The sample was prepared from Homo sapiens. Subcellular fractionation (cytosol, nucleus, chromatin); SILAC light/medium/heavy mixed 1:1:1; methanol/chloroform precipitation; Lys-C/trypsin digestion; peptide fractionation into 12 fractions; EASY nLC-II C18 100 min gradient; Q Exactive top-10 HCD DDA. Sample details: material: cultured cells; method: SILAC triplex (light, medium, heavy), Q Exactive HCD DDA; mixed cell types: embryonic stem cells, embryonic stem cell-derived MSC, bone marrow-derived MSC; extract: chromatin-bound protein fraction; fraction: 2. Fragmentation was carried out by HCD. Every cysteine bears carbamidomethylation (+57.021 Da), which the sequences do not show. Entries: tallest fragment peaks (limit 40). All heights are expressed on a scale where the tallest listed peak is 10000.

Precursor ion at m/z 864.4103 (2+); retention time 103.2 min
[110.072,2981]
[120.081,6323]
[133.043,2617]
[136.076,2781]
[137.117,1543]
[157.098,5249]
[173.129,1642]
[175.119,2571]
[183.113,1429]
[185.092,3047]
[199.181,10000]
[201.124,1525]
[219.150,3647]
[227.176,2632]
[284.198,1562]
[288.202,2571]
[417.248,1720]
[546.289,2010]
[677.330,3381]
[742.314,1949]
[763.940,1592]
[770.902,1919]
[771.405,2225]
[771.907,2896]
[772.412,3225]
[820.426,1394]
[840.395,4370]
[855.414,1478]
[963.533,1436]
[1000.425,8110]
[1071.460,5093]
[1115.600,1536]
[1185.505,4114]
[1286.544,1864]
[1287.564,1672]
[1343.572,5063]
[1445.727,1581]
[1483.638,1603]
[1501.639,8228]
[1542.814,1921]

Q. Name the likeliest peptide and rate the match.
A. IIGTGTNACYMEELR
Reliability: secure
Lower-ranked matches: none

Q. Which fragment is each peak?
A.
175.119	y1
288.202	y2
417.248	y3
546.289	y4
677.330	y5
840.395	y6
1000.425	y7
1071.460	y8
1185.505	y9
1286.544	y10
1343.572	y11
1501.639	y13
227.176	b2
284.198	b3
1483.638	y13-H2O
742.314	y13-H2O 2+
199.181	a2
133.043	immonium C(cam)
136.076	immonium Y

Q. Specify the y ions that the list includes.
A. y1, y2, y3, y4, y5, y6, y7, y8, y9, y10, y11 and y13.

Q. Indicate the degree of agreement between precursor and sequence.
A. Calc. m/z 864.4082, error +2.4 ppm.

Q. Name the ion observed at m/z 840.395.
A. The identity of the m/z 840.395 peak is y6: the last 6 residues (YMEELR), charge 1+.